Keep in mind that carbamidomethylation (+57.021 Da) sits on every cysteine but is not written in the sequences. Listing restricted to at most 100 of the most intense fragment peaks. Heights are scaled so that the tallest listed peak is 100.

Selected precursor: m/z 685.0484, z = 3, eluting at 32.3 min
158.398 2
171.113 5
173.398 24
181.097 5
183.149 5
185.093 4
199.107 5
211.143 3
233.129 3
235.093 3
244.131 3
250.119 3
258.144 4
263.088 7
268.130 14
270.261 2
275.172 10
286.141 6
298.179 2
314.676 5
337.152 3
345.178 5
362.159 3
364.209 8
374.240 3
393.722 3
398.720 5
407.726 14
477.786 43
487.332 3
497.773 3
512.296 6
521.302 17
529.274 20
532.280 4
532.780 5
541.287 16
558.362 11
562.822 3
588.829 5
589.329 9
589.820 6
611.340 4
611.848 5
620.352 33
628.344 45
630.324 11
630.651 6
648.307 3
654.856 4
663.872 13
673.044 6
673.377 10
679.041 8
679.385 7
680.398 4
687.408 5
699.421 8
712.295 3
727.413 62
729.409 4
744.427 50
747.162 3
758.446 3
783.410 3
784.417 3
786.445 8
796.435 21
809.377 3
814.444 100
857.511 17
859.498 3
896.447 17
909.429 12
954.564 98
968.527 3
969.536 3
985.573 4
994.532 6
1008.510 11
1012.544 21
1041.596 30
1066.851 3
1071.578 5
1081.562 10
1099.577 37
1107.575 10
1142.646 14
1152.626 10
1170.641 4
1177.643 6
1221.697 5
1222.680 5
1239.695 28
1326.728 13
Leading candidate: RSGVEVVSPTSPLGQ[Deamidated]ALVGAK, probability 0.99
Monoisotopic mass: 2052.1215 Da
Mass error: +0.9 ppm
Explained intensity: 77%
Backbone bonds with an ion: 13 of 20
Organism: Ferrimicrobium acidiphilum
Precursor neutral mass: 2052.123 Da
Peak identities:
814.444	b8
954.564	y10
727.413	b7
744.427	y8
628.344	b6
477.786	y10^2+
1099.577	b11
620.352	y13^2+
1041.596	y11
1239.695	y13
1012.544	b10
796.435	b8-H2O
529.274	b5
857.511	y9
521.302	y11^2+
541.287	b11-H2O^2+
268.130	internal GVE-H2O
407.726	b8^2+
1142.646	y12
663.872	y14^2+
1326.728	y14
558.362	y6
275.172	y3
1081.562	b11-H2O
786.445	a8
699.421	a7
679.041	parent-H2O^3+
364.209	b7^2+
994.532	b10-H2O
512.296	y11-H2O^2+
286.141	internal GVE
171.113	internal LG
181.097	internal PT-H2O
199.107	internal PT
1222.680	y13-NH3
1071.578	a11
1221.697	y13-H2O
183.149	internal PL-CO
687.408	y7
314.676	b6^2+
398.720	b8-H2O^2+
185.093	internal SP
258.144	y3-NH3
562.822	y12-H2O^2+
497.773	b10-H2O^2+
374.240	y4
211.143	internal PL
244.131	internal SGV
298.179	internal SPL

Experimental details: Taxonomy: Ferrimicrobium acidiphilum DSM 19497. Conditions of this sample: run type: fraction series; strain: DSM 19497; material: cells; fraction: basic reverse phase fraction 11. The protease used was trypsin. Instrument = Orbitrap Fusion; fragmentation = HCD.